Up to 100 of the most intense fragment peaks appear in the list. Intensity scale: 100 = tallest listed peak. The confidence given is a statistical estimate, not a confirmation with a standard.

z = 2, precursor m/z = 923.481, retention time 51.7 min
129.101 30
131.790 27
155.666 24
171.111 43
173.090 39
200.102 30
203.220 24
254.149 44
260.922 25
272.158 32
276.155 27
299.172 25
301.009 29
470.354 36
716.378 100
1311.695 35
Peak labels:
276.155  y2
716.378  y6
171.111  b2
272.158  b3
129.101  y1-H2O
254.149  b3-H2O
200.102  int(AQ)
Interpretation: VATAQATVLM(ox)QPETLEK
Reliability: 90%
Mods: oxidation on M10; Elemental formula: C79H136N20O28S; Bonds covered: 4 of 16; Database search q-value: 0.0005; Protein's organism: Nitrospira moscoviensis; Measured neutral mass: 1844.947 Da

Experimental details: This one is from Nitrospira moscoviensis. Sample conditions: run type: fraction series; strain: M-1; genome: NZ_CP011801.1; material: cells; medium: NOB mineral salts medium with nitrite; setting: membrane bioreactor, steady state; extract: soluble protein fraction, high pH reversed-phase fractionated; fraction: high pH fraction 4. Proteolysis was carried out with trypsin. Note that the instrument was Q Exactive.